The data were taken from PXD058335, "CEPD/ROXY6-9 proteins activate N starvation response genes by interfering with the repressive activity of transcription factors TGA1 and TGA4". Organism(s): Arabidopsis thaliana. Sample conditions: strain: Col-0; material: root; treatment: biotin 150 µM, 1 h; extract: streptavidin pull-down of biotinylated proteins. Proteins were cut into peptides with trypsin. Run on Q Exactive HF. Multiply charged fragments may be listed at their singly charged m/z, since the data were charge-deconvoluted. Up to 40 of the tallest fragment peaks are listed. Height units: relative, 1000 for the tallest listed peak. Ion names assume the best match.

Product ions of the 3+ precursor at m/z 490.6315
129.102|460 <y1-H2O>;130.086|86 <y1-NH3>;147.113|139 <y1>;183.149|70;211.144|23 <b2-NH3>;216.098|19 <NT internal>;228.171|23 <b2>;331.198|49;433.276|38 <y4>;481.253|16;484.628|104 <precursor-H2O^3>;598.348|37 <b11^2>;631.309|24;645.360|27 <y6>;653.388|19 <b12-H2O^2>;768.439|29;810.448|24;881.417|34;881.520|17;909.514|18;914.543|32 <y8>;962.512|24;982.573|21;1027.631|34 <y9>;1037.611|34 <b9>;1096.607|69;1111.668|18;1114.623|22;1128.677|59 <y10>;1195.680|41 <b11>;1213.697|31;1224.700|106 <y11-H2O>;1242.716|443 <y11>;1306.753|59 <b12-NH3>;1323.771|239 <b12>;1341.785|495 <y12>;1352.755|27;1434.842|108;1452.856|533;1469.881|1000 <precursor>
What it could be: {"KVNTLIRPDGTKK": "99%"}
Modifications: none | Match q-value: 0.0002 | Neutral mass: 1468.873 Da